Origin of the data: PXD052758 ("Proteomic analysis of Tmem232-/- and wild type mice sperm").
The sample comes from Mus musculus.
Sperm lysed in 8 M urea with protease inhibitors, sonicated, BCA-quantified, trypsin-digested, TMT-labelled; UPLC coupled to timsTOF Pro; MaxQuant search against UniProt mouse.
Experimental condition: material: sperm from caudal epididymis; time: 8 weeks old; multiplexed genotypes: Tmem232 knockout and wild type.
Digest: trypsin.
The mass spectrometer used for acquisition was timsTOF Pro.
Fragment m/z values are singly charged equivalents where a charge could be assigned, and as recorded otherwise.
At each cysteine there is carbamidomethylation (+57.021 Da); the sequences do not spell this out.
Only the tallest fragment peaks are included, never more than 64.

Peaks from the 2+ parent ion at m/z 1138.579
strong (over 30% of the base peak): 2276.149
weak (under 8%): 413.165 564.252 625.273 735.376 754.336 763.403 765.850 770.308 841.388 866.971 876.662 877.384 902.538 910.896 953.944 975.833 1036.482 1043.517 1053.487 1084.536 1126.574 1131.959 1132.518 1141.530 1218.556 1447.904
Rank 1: MPAEDPLPPSEQTPADQVLLK
ID confidence: low, 60%
Peak assignments: 754.336 b7; 866.971 y16++; 2276.149 p